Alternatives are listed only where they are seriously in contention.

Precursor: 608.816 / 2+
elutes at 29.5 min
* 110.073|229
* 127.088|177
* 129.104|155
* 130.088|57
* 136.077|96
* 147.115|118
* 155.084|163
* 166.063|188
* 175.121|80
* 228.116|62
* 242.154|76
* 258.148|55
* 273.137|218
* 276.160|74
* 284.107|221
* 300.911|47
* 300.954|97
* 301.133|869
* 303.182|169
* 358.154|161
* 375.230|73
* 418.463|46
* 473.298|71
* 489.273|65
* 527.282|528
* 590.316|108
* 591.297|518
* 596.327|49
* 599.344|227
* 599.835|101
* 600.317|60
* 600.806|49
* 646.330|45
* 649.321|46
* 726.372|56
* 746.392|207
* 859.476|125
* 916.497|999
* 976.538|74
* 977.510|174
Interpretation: YHGLTNVEQR (prob. 99%)
Modified residues: none
Formula: C52H81N17O17
Theoretical neutral mass: 1215.5996 Da
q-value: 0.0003
Order not shown by the fragments: T5-E8
Labelled peaks:
| m/z | ion |
|---|---|
| 110.073 | H immonium |
| 136.077 | Y immonium |
| 175.121 | y1 |
| 273.137 | a2 |
| 301.133 | b2 |
| 303.182 | y2 |
| 358.154 | b3 |
| 527.282 | y9²⁺ |
| 746.392 | y6 |
| 859.476 | y7 |
| 916.497 | y8 |

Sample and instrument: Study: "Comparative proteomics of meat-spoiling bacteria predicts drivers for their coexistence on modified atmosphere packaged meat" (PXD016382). Conditions of this sample: material: bacterial cells; medium: meat simulation medium; time: exponential growth phase. The proteins were cleaved with trypsin. Setup: Q Exactive HF-X, HCD.